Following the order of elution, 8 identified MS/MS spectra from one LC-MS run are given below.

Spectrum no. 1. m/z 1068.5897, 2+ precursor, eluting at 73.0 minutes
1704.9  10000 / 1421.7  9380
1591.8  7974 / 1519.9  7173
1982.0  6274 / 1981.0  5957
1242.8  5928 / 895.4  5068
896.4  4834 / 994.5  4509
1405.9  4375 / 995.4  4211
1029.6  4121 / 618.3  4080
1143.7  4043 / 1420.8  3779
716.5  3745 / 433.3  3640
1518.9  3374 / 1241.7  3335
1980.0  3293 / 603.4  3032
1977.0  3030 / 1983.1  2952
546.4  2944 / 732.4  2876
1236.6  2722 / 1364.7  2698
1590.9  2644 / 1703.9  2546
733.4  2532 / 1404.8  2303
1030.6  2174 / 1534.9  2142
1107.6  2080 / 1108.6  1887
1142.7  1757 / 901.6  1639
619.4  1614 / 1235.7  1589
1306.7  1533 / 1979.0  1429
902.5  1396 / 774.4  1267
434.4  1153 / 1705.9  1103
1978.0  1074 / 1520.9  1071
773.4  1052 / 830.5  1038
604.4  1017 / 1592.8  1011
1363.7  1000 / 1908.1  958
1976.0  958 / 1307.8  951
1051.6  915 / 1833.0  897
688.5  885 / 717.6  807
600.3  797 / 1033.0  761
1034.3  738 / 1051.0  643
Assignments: 895.4 [y8]; 994.5 [y9]; 1029.6 [b8]; 618.3 [y6]; 1420.8 [y14]; 716.5 [b4]; 433.3 [b1]; 1518.9 [b12]; 1241.7 [b10]; 603.4 [b3]; 546.4 [b2]; 732.4 [y7]; 1590.9 [y16]; 1703.9 [y17]; 1404.8 [b11]; 1030.6 [b8 isotope]; 1107.6 [y10]; 1142.7 [b9]; 901.6 [b7]; 619.4 [y6 isotope]; 1235.7 [y11]; 1306.7 [y12]; 434.4 [b1 isotope]; 773.4 [b5]; 830.5 [b6]; 604.4 [b3 isotope]; 1363.7 [y13]; 1307.8 [y12 isotope]; 688.5 [a4]; 717.6 [b4 isotope]; 600.3 [y6-H2O]
Proposed peptides:
* [TMTpro]-QLGLGGAQIVYNPSATSR	0.99
Molecular formula: C87[13C]7H155N25[15N]2O29

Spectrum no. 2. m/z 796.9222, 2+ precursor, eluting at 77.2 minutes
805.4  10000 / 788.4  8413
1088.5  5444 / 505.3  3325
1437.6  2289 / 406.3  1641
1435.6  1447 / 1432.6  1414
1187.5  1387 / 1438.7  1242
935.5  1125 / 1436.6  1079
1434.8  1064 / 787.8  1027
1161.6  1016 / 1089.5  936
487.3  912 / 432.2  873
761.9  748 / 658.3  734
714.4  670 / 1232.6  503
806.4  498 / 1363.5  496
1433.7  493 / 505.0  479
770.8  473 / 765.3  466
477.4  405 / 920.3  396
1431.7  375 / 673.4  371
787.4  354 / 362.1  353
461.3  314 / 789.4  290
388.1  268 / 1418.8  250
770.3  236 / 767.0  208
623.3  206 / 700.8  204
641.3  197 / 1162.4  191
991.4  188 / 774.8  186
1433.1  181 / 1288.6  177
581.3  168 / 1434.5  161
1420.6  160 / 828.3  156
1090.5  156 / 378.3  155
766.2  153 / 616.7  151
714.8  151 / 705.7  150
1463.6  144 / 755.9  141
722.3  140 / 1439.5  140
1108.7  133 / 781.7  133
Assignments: 805.4 [y6]; 1088.5 [y9]; 505.3 [b2]; 406.3 [b1]; 1187.5 [y10]; 935.5 [b6]; 787.8 [prec-H2O++]; 1161.6 [b8]; 1089.5 [y9 isotope]; 487.3 [b2-H2O]; 432.2 [y3]; 658.3 [y5]; 1232.6 [b9]; 806.4 [y6 isotope]; 477.4 [a2]; 920.3 [y7]; 673.4 [b4]; 787.4 [y6-H2O]; 1418.8 [b10]; 1162.4 [b8 isotope]
Proposed peptides:
* [TMTpro]-TVPADFPEAWR	0.99
Molecular formula: C68[13C]7H110N16[15N]2O20

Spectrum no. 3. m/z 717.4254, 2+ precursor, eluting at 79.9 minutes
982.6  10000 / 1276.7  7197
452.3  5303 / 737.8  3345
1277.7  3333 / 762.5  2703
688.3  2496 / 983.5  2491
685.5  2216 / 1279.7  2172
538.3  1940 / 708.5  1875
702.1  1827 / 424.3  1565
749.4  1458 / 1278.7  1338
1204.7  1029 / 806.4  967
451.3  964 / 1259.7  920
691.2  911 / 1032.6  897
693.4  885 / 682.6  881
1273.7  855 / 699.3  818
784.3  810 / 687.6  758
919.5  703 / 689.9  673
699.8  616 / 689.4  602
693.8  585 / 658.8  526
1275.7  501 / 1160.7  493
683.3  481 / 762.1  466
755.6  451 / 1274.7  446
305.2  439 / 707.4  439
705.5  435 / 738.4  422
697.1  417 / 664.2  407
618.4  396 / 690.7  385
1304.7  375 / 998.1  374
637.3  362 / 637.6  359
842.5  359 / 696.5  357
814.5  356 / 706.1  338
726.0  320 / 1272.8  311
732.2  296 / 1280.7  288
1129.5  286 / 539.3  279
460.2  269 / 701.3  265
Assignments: 982.6 [y9]; 452.3 [b1]; 983.5 [y9 isotope]; 685.5 [y6]; 708.5 [prec-H2O++]; 424.3 [a1]; 749.4 [b4]; 806.4 [b5]; 1259.7 [b9]; 1032.6 [b7]; 919.5 [b6]; 1160.7 [b8]; 814.5 [y7]
Proposed peptides:
* [TMTpro]-FPAEGIIQVR	0.99
Molecular formula: C60[13C]7H109N15[15N]2O17

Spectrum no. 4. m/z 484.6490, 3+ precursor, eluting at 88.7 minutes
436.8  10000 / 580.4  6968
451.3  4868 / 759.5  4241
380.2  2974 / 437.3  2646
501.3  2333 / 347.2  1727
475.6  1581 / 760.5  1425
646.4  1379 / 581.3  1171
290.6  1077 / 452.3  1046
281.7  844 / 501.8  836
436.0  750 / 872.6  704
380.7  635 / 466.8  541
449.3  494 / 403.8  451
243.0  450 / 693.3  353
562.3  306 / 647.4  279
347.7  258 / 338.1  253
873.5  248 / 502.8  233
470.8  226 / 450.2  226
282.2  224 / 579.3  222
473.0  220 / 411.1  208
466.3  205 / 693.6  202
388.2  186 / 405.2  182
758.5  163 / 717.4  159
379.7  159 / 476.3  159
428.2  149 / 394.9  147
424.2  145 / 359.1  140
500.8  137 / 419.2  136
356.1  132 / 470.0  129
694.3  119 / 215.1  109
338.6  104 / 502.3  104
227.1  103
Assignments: 436.8 [b5++]; 580.4 [y2]; 451.3 [y1]; 759.5 [b4]; 380.2 [b4++]; 501.3 [b6++]; 347.2 [y3++]; 760.5 [b4 isotope]; 646.4 [b3]; 581.3 [y2 isotope]; 290.6 [y2++]; 452.3 [y1 isotope]; 872.6 [b5]; 403.8 [y4++]; 693.3 [y3]; 562.3 [y2-H2O]; 647.4 [b3 isotope]; 873.5 [b5 isotope]
Proposed peptides:
* [TMTpro]-IVEILEK[TMTpro]	0.98
Molecular formula: C55[13C]14H120N10[15N]4O18

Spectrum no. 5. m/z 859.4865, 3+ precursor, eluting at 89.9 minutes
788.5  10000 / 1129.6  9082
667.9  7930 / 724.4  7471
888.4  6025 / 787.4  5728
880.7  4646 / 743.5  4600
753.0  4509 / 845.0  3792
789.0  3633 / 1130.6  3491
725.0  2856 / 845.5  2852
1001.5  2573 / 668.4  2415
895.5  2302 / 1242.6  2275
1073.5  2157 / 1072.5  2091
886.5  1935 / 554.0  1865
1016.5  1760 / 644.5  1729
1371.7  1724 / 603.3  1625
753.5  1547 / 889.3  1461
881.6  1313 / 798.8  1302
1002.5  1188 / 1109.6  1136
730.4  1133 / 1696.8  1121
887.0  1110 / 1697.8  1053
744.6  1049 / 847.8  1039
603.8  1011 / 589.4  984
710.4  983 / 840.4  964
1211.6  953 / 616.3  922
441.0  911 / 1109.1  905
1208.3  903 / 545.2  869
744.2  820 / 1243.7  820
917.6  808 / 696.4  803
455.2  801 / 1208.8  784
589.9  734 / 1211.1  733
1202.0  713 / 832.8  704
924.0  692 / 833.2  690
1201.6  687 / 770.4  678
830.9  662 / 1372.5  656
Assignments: 788.5 [b12++]; 1129.6 [y12]; 667.9 [b9++]; 724.4 [b10++]; 888.4 [y9]; 787.4 [y8]; 880.7 [b5]; 743.5 [b4]; 753.0 [b11++]; 845.0 [b13++]; 1130.6 [y12 isotope]; 1001.5 [y10]; 895.5 [b14++]; 1242.6 [y13]; 1073.5 [b18++]; 1072.5 [y11]; 886.5 [b14-H2O++]; 554.0 [b7++]; 1016.5 [b17++]; 644.5 [b3]; 1371.7 [y14]; 603.3 [b8++]; 889.3 [y9 isotope]; 881.6 [b5 isotope]; 1002.5 [y10 isotope]; 1109.6 [b19++]; 730.4 [y7]; 1696.8 [y17]; 1697.8 [y17 isotope]; 840.4 [y17-NH3++ or y17-H2O++]; 616.3 [y6]; 441.0 [b5++]; 545.2 [y5]; 744.2 [b11-H2O++]; 1243.7 [y13 isotope]; 917.6 [y18++]; 1202.0 [b21++]; 924.0 [b15++]; 770.4 [y8-NH3]; 1372.5 [y14 isotope]
Proposed peptides:
* [TMTpro]-LLLVHPEVEIGALTGNANAGQR	0.99
Molecular formula: C107[13C]7H191N31[15N]2O34

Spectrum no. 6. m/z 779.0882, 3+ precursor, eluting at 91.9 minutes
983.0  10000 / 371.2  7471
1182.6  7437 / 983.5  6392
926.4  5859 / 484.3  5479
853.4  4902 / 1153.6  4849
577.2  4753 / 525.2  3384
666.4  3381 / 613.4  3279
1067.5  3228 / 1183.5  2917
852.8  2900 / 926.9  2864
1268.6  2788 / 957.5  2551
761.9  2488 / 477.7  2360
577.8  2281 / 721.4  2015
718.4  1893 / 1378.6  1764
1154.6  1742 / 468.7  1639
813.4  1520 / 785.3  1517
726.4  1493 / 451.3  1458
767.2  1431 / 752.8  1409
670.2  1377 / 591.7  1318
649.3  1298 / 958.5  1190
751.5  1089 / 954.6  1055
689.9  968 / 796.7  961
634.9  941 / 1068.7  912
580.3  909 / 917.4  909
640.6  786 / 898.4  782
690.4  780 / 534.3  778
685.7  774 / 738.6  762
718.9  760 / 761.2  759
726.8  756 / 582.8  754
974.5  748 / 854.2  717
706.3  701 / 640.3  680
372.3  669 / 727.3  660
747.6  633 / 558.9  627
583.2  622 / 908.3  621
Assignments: 983.0 [b17++]; 371.2 [y3]; 1182.6 [b9]; 926.4 [b16++]; 484.3 [y4]; 853.4 [b6]; 1153.6 [y11]; 577.2 [y11++]; 613.4 [y5]; 1067.5 [b8]; 1183.5 [b9 isotope]; 852.8 [b15-H2O++]; 1268.6 [y12]; 957.5 [y9]; 761.9 [b13++]; 477.7 [b7++]; 718.4 [b12++]; 1378.6 [b11]; 813.4 [y7]; 726.4 [y6]; 752.8 [b13-H2O++]; 591.7 [b9++]; 649.3 [b4]; 958.5 [y9 isotope]; 954.6 [b7]; 689.9 [b11++]; 634.9 [y12++]; 1068.7 [b8 isotope]; 917.4 [b16-H2O++]; 534.3 [b8++]; 854.2 [b6 isotope]; 706.3 [b5]; 640.3 [b10++]; 372.3 [y3 isotope]
Proposed peptides:
* [TMTpro]-ADSAGFTLDPVGSSLELPVR	0.99
Molecular formula: C97[13C]7H168N24[15N]2O34

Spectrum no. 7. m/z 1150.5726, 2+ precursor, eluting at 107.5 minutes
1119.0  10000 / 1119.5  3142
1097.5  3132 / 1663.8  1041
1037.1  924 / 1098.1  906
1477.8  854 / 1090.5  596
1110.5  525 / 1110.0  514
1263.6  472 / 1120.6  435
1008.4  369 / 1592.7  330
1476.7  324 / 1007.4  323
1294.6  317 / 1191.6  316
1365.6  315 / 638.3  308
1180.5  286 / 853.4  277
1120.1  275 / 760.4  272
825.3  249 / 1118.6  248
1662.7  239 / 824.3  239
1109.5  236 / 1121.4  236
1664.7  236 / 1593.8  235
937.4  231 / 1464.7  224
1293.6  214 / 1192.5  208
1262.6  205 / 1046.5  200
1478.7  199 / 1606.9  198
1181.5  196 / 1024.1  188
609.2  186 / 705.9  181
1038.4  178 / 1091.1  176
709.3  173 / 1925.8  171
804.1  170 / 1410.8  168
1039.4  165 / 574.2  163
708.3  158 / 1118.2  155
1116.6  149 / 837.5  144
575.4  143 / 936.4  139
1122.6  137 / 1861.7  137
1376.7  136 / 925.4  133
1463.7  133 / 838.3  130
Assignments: 1663.8 [a14]; 1592.7 [b13]; 1476.7 [y14]; 1007.4 [y9]; 1191.6 [y11]; 638.3 [b3]; 1180.5 [b9]; 1662.7 [y16]; 824.3 [b5]; 1109.5 [b8]; 1593.8 [b13 isotope]; 1293.6 [b10]; 1192.5 [y11 isotope]; 1262.6 [y12]; 1181.5 [b9 isotope]; 609.2 [y5]; 709.3 [b4]; 708.3 [y6]; 936.4 [y8]; 925.4 [b6]; 1463.7 [b12]
Proposed peptides:
* [TMTpro]-AM[Oxidation]DADTLAALAVEVFGDDR	0.90
Molecular formula: C92[13C]7H159N23[15N]2O35S

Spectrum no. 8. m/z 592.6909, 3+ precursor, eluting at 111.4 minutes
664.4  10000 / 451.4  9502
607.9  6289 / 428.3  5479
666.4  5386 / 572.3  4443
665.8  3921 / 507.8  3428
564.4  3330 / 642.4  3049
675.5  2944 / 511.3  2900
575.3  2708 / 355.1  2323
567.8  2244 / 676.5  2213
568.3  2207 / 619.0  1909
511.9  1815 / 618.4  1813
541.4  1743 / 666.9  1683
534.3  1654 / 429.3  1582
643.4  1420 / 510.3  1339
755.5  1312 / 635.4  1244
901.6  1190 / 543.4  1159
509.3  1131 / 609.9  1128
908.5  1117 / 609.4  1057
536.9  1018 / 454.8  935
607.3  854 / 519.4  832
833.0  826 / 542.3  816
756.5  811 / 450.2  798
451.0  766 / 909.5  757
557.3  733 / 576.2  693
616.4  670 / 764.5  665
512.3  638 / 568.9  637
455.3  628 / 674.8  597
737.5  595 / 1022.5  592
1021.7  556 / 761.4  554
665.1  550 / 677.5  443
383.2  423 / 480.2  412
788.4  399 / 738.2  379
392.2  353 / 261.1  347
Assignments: 428.3 [y4]; 665.8 [b9-H2O++]; 642.4 [y6]; 511.3 [b6++]; 567.8 [b7++]; 618.4 [b8++ or a3]; 541.4 [y5]; 429.3 [y4 isotope]; 643.4 [y6 isotope]; 755.5 [y7]; 908.5 [b5]; 609.4 [b8-H2O++]; 542.3 [y5 isotope]; 756.5 [y7 isotope]; 909.5 [b5 isotope]; 737.5 [y7-H2O]; 1021.7 [b6]; 761.4 [b4]
Proposed peptides:
* [TMTpro]-VLEDFLLTLPGVR	0.90
Molecular formula: C77[13C]7H139N17[15N]2O22

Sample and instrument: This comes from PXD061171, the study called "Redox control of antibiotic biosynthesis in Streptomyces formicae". Taxon: Streptomyces formicae. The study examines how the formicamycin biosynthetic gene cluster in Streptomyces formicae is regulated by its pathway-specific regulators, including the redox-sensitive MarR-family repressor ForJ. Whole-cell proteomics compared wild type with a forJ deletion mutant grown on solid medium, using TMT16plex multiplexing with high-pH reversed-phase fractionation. Recorded for this sample: material: whole-cell biomass; medium: SFM agar; time: 5 days growth. Digestion protease: trypsin. The peptide ions were fragmented by CID; the mass spectrometer was Orbitrap Eclipse. Fragment masses are of low resolution, good to about 0.5 m/z.